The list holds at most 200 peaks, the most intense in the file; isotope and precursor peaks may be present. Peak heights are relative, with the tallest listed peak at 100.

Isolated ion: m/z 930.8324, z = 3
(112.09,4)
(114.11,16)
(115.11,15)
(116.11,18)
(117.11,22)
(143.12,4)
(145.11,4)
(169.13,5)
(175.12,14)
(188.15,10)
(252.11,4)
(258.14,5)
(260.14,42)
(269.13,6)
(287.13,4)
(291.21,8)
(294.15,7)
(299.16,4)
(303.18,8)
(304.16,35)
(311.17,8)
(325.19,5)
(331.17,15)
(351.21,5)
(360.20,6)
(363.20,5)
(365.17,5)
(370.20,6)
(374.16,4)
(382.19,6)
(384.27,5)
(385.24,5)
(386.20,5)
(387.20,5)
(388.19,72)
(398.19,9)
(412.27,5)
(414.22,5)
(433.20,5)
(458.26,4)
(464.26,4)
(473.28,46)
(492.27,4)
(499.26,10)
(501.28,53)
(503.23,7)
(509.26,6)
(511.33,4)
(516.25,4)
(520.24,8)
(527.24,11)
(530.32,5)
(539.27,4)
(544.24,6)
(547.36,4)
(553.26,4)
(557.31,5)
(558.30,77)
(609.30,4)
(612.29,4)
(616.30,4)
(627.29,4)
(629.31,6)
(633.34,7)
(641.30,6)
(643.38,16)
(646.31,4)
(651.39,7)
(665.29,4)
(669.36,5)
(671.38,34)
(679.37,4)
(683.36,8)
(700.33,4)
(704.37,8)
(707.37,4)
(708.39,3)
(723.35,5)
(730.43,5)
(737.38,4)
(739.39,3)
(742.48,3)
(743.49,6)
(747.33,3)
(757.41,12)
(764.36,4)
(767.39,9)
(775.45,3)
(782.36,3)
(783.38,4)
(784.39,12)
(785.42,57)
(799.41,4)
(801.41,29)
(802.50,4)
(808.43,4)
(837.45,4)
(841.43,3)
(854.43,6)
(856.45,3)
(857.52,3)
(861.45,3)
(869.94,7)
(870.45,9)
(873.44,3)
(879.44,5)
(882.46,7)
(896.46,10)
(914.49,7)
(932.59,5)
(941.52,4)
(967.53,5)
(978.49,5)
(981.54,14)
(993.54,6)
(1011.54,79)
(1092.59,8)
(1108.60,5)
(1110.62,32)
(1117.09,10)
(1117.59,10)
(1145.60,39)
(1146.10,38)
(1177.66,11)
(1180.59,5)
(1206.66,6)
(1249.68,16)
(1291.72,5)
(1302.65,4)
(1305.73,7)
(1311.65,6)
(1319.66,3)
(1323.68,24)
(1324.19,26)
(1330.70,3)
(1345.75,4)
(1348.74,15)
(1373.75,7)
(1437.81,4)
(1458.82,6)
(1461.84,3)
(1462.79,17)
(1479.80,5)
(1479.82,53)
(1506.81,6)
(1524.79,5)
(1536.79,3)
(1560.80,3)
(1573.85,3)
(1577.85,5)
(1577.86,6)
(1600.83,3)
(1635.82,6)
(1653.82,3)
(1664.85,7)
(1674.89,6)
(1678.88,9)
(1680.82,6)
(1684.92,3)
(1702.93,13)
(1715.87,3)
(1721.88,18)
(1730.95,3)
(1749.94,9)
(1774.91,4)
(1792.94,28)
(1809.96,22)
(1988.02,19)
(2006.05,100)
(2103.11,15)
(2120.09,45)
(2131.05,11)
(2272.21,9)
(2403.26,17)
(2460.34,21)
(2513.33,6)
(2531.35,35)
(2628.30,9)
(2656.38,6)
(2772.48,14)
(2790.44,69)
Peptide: [+144.1021]-DAGLGLNPVAGSDNVRVPLPALSEER (very high)
Molecular formula: C117[13C]3H200N35[15N]O40; Calculated monoisotopic mass: 2789.4794 Da; Intensity explained: 65%; Bond coverage: 22 of 25; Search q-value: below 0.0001; Protein: Ribosome-recycling factor (frr, A0A2W1KH42); Residues: 85-110; Taxon: Acidithiobacillus ferrooxidans; Measured neutral mass: 2789.475 Da; Order not fixed by the main ion series: S12-D13, N14-V15, A21-L22
What each peak is: 2006.05: y19; 1011.54: y9; 558.30: b5; 388.19: b3; 785.42: b7; 1479.82: y13; 501.28: b4; 473.28: a4; 2120.09: y20; 260.14: b1; 1145.60: y22^2; 1146.10: y22^2 M+1; 2531.35: y25; 304.16: y2; 671.38: b6; 1110.62: y10; 801.41: y7; 1792.94: y17-17; 1809.96: y17; 117.11: tag reporter; 2460.34: y24; 1988.02: y19-18; 116.11: tag reporter; 1721.88: y16-17; 1462.79: y13-17; 2403.26: y23; 114.11: tag reporter; 1249.68: y11-17; 331.17: b2; 2103.11: y20-17; 115.11: tag reporter; 1348.74: y12-17; 981.54: b9; 175.12: y1; 784.39: y7-17; 1117.59: y21^2 M+1; 896.46: y17-18^2; 1117.09: y21^2; 870.45: y16^2 M+1; 2272.21: y22-18; 520.24: y4; 303.18: a2; 311.17: NPV internal; 1092.59: b11-17; 704.37: y6; 1664.85: y15-17; 914.49: y8; 869.94: y16^2; 882.46: b8; 1311.65: b13; 2513.33: y25-18; 1577.86: y14-17; 360.20: a3; 993.54: y9-18; 1108.60: y21-17^2; 1524.79: b15; 433.20: y3; 325.19: LNP internal; 616.30: y5-17; 145.11: tag ion; 783.38: y7-18; 287.13: y2-17; 627.29: PALSEE internal; 861.45: y16-17^2; 841.43: y15^2

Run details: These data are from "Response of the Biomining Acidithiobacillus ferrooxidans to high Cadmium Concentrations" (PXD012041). Origin (species): Acidithiobacillus ferrooxidans ATCC 53993. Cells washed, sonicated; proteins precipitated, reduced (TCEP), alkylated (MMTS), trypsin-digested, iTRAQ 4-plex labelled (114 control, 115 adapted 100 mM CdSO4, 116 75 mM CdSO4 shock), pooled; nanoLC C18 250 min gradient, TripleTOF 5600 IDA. Digest: trypsin. Instrument of acquisition: TripleTOF 5600.